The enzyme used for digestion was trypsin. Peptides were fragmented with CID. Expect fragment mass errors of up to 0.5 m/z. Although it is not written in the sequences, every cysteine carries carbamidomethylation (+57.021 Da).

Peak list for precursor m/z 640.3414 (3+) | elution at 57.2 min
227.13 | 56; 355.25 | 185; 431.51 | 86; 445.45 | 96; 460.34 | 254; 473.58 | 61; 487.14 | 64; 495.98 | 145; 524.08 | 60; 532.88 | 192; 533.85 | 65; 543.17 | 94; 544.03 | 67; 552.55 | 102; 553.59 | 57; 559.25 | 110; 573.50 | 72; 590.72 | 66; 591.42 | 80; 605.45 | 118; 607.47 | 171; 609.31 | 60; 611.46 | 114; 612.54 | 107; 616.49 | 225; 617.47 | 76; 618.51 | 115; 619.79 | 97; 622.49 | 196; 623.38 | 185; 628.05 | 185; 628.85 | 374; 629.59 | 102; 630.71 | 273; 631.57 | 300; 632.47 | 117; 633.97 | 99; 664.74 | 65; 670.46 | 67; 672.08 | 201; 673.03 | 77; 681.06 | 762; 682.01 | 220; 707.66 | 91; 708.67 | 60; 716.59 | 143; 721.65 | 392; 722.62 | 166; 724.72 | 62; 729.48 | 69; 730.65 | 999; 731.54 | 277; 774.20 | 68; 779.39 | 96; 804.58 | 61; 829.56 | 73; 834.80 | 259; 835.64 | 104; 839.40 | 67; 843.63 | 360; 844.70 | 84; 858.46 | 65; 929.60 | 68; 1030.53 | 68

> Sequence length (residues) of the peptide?
Length: 16 residues.

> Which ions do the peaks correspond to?
460.34 y4 | 559.25 y5 | 929.60 y8 | 1030.53 y9 | 445.45 b7^2 | 495.98 b8^2 | 552.55 b9^2 | 616.49 b10^2 | 681.06 b11^2 | 730.65 b12^2 | 779.39 b13^2 | 843.63 b14^2 | 605.45 b15^3 | 670.46 y6-H2O | 607.47 b10-H2O^2 | 672.08 b11-H2O^2 | 721.65 b12-H2O^2

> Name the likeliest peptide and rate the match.
RPIAQWHTLQEVPEKS
Conf.: 98%
Next best: none

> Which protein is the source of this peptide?
Synaptotagmin-1 (CGI_10009111, K1QCJ0), residues 474 to 489 (other genes whose proteins hold it: 4).

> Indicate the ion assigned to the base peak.
At m/z 730.65 the ion is b12^2, which denotes the first 12 residues (RPIAQWHTLQEV), charge 2+.

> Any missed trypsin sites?
The missed-cleavage count is 1, with no cut after K15.